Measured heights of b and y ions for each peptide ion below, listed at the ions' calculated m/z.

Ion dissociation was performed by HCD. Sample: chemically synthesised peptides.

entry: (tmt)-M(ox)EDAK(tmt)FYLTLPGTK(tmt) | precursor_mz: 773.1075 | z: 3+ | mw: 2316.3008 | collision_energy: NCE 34
Peak;mass;Abund;Ion
1;316.202;9;y4++
2;376.276;9;y1
3;377.206;2;b1
4;477.323;4;y2
5;506.248;1;b2
6;525.289;3;b5++
7;534.345;8;y3
8;598.823;6;b6++
9;621.275;5;b3
10;631.398;100;y4
11;680.355;10;b7++
12;736.897;13;b8++
13;744.482;12;y5
14;787.420;18;b9++
15;813.505;2;y10++
16;843.962;11;b10++
17;845.529;11;y6
18;849.024;13;y11++
19;906.537;1;y12++
20;958.613;5;y7
21;971.059;3;y13++
22;1121.677;2;y8

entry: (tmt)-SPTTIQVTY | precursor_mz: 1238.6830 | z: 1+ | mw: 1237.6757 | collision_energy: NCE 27
Peak;mass;Abund;Ion
1;317.202;17;b1
2;510.256;2;y4
3;515.303;11;b3
4;616.350;35;b4
5;729.434;65;b5
6;857.493;96;b6
7;922.488;19;y8
8;956.561;100;b7
9;1057.609;44;b8

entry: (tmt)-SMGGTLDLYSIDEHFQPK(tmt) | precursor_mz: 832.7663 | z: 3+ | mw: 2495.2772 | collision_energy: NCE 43
Peak;mass;Abund;Ion
1;317.202;15;b1
2;376.276;32;y1
3;443.261;2;y5++
4;448.243;9;b2
5;473.328;100;y2
6;505.264;7;b3
7;562.286;11;b4
8;601.387;6;y3
9;663.333;27;b5
10;748.456;11;y4
11;776.417;7;b6
12;885.514;3;y5
13;891.444;74;b7
14;1004.528;17;b8
15;1167.592;5;b9
16;1254.624;3;b10
17;1482.735;3;b12
18;1611.777;1;b13

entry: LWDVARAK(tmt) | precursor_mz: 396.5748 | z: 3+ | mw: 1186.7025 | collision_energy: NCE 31
Peak;mass;Abund;Ion
1;300.171;3;b2
2;302.211;1;y3++
3;337.729;4;y4++
4;376.276;7;y1
5;387.263;42;y5++
6;444.777;100;y6++
7;447.313;9;y2
8;537.817;86;y7++

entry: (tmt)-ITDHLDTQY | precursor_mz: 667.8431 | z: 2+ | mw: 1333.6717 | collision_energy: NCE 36
Peak;mass;Abund;Ion
1;182.081;3;y1
2;310.140;2;y2
3;343.254;7;b1
4;348.698;55;b4++
5;405.240;11;b5++
6;444.302;5;b2
7;462.753;67;b6++
8;513.277;7;b7++
9;559.329;100;b3
10;577.306;3;b8++
11;696.388;54;b4
12;809.472;9;b5
13;924.499;15;b6
14;1025.547;1;b7

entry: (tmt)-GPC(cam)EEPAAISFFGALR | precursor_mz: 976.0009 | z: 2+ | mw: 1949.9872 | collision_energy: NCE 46
Peak;mass;Abund;Ion
1;175.119;79;y1
2;287.192;55;b1
3;288.203;10;y2
4;359.240;4;y3
5;384.244;7;b2
6;416.262;15;y4
7;544.275;37;b3
8;563.330;11;y5
9;673.318;61;b4
10;710.398;9;y6
11;797.430;11;y7
12;802.360;100;b5
13;899.413;13;b6
14;910.515;5;y8
15;970.450;29;b7
16;981.552;4;y9
17;1041.487;27;b8
18;1052.589;3;y10
19;1149.641;27;y11
20;1154.571;4;b9
21;1241.603;3;b10
22;1278.684;4;y12
23;1407.727;2;y13

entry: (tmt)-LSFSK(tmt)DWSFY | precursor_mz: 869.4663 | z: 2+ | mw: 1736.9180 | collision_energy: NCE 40
Peak;mass;Abund;Ion
1;182.081;4;y1
2;329.150;5;y2
3;343.254;58;b1
4;430.286;44;b2
5;511.326;7;b5++
6;568.839;100;b6++
7;577.355;21;b3
8;602.261;1;y4
9;661.879;8;b7++
10;664.387;16;b4
11;705.395;9;b8++
12;778.929;1;b9++
13;1074.546;3;y6
14;1161.578;4;y7
15;1308.646;1;y8
16;1395.678;2;y9

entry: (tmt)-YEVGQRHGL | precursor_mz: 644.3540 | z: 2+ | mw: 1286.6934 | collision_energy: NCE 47
Peak;mass;Abund;Ion
1;132.102;2;y1
2;326.182;76;y3
3;393.234;42;b1
4;481.766;8;b6++
5;482.283;10;y4
6;522.276;100;b2
7;610.342;3;y5
8;621.345;37;b3
9;667.363;12;y6
10;678.366;28;b4
11;766.432;22;y7
12;806.425;23;b5
13;895.474;11;y8

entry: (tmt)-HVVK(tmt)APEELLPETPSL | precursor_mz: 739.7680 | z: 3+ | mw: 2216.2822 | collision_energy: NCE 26
Peak;mass;Abund;Ion
1;219.134;3;y2
2;316.187;58;y3
3;417.234;7;y4
4;497.334;1;b5++
5;610.382;1;b7++
6;643.330;13;y6
7;674.903;4;b8++
8;731.445;20;b9++
9;787.987;100;b10++
10;901.035;14;b12++
11;951.559;33;b13++

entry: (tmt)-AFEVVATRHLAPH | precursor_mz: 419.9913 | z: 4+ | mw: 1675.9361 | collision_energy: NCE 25
Peak;mass;Abund;Ion
1;156.077;11;y1
2;253.130;44;y2
3;301.207;10;b1
4;301.503;4;y8+++
5;324.167;6;y3
6;334.526;27;y9+++
7;367.549;5;y10+++
8;416.233;18;y7++
9;437.251;2;y4
10;448.276;43;b2
11;451.751;94;y8++
12;501.286;88;y9++
13;550.820;17;y10++
14;552.324;2;b8++
15;577.318;100;b3
16;620.854;2;b9++
17;676.387;48;b4
18;677.396;18;b10++
19;775.455;4;b5
20;902.495;1;y8

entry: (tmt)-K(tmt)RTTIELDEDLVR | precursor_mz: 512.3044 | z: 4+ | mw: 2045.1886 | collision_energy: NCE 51
Peak;mass;Abund;Ion
1;175.119;100;y1
2;248.515;6;b2+++
3;274.187;30;y2
4;282.197;3;b3+++
5;294.218;4;b1++
6;315.880;8;b4+++
7;353.574;5;b5+++
8;372.268;4;b2++
9;387.271;82;y3
10;396.589;14;b6+++
11;422.792;3;b3++
12;472.626;7;b8+++
13;473.316;18;b4++
14;502.298;31;y4
15;529.858;10;b5++
16;594.379;24;b6++
17;631.341;23;y5
18;650.921;3;b7++
19;708.435;10;b8++
20;746.368;17;y6
21;830.470;2;b10++
22;859.452;2;y7

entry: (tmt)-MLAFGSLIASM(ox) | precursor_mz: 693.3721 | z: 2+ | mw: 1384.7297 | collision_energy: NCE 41
Peak;mass;Abund;Ion
1;166.053;58;y1
2;253.085;47;y2
3;324.122;6;y3
4;361.211;29;b1
5;474.295;37;b2
6;545.332;67;b3
7;692.400;28;b4
8;749.422;44;b5
9;836.454;100;b6
10;949.538;27;b7
11;1062.622;5;b8

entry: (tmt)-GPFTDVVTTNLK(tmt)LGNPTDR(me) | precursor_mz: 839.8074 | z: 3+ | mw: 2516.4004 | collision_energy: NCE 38
Peak;mass;Abund;Ion
1;189.135;100;y1
2;287.192;24;b1
3;304.162;3;y2
4;384.244;2;b2
5;405.209;1;y3
6;502.262;16;y4
7;531.313;7;b3
8;572.338;6;y8++
9;616.305;4;y5
10;628.880;5;y9++
11;632.361;6;b4
12;673.326;16;y6
13;685.901;5;y10++
14;736.425;4;y11++
15;747.387;47;b5
16;786.410;15;y7
17;786.949;7;y12++
18;836.483;5;y13++
19;846.456;16;b6
20;866.506;13;b12++
21;886.017;7;y14++
22;923.048;7;b13++
23;943.531;2;y15++
24;945.524;17;b7
25;951.559;5;b14++
26;1008.580;6;b15++
27;1046.572;3;b8
28;1116.115;3;y18++
29;1143.668;5;y8
30;1261.663;4;b10
31;1370.795;3;y10
32;1572.891;4;y12

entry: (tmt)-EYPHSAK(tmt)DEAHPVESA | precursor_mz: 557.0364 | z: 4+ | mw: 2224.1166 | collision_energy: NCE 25
Peak;mass;Abund;Ion
1;177.087;9;y2
2;306.130;6;y3
3;359.213;3;b1
4;378.698;15;b4++
5;422.214;7;b5++
6;424.576;2;b7+++
7;462.919;6;b8+++
8;502.251;25;y5
9;505.933;7;b9+++
10;522.276;11;b2
11;529.612;11;b10+++
12;536.272;3;y13+++
13;575.298;100;b11+++
14;607.649;3;b12+++
15;640.672;29;b13+++
16;683.686;31;b14+++
17;691.859;4;y11++
18;710.347;3;y7
19;712.697;3;b15+++
20;735.375;25;y12++
21;758.396;2;b9++
22;793.914;7;b10++
23;803.905;4;y13++
24;862.444;5;b11++